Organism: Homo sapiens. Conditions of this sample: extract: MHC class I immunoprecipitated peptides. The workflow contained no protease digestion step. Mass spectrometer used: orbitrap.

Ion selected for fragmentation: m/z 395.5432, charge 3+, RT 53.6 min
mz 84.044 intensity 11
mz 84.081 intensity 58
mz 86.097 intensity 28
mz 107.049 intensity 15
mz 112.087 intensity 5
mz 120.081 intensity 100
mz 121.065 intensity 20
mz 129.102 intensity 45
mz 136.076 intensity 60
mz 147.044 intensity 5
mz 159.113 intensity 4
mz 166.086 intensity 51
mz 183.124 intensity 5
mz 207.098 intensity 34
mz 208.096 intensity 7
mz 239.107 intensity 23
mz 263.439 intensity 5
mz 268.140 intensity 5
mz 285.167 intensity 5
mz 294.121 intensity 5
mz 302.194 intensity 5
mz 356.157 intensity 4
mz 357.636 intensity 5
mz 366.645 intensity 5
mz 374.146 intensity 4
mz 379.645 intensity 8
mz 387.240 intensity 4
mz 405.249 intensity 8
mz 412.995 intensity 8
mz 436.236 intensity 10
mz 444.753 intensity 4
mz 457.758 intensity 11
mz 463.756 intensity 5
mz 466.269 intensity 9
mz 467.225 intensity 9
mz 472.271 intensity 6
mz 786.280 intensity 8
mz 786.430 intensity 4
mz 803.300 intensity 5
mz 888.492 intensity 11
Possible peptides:
1) KYLKPSGNMF (prob. 0.90)
Intensity explained: 54% | Cleavages seen: 3 of 9 | Protein match: Histone-arginine methyltransferase CARM1 (CARM1, Q86X55) | Organism: Homo sapiens | Order taken from the database: K1-L3, K4-N8
Marked peaks:
84.081 K-NH3 immonium
86.097 L/I immonium
120.081 F immonium
136.076 Y immonium
166.086 y_1
356.157 internal PSGN
387.240 b_3-H2O
405.249 b_3
436.236 b_8-NH3 2+
444.753 b_8 2+
888.492 b_8